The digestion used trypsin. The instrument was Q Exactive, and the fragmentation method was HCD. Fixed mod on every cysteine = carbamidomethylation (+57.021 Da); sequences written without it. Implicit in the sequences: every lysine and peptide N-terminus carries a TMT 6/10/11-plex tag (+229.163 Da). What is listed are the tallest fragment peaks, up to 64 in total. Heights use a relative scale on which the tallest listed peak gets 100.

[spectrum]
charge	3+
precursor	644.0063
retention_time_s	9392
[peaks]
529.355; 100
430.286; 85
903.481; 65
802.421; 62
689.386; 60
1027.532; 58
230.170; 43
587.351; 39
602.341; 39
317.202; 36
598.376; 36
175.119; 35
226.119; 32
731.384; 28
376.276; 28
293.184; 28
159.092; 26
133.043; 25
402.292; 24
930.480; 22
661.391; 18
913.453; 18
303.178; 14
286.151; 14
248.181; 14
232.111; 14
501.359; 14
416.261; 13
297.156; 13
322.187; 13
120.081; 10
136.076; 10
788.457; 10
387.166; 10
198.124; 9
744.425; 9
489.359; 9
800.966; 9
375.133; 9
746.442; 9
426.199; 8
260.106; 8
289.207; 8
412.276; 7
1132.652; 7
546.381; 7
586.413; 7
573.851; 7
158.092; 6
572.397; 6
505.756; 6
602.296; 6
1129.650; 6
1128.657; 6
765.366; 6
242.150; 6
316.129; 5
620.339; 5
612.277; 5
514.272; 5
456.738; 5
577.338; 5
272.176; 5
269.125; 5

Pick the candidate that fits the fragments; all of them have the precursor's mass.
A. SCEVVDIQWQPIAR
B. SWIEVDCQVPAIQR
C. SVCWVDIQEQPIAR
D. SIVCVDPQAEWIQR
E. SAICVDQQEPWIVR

Candidate D: SIVCVDPQAEWIQR. Match counts for b and y ions: 2 for A, 4 for B, 2 for C, 15 for D and 2 for E.

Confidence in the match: firm, 99%
Marked peaks: 133.043 is imm C(cam); 158.092 is y_1-NH3+; 159.092 is imm W; 175.119 is y_1+; 198.124 is PQ-CO internal; 226.119 is PQ internal; 230.170 is intact tag; 232.111 is VC-CO internal; 242.150 is IQ internal; 260.106 is VC internal; 286.151 is y_2-NH3+; 289.207 is a_1+; 297.156 is PQA internal; 303.178 is y_2+; 316.129 is EW internal; 317.202 is b_1+; 375.133 is CVD internal; 387.166 is AEW internal; 402.292 is a_2+; 412.276 is b_2-H2O+; 416.261 is y_3+; 426.199 is PQAE internal; 430.286 is b_2+; 456.738 is y_7-H2O++; 501.359 is a_3+; 505.756 is y_8-NH3++; 514.272 is y_8++; 529.355 is b_3+; 602.341 is y_4+; 612.277 is PQAEW internal; 661.391 is a_4+; 689.386 is b_4+; 731.384 is y_5+; 788.457 is b_5+; 802.421 is y_6+; 903.481 is b_6+; 913.453 is y_7-NH3+; 930.480 is y_7+; 1027.532 is y_8+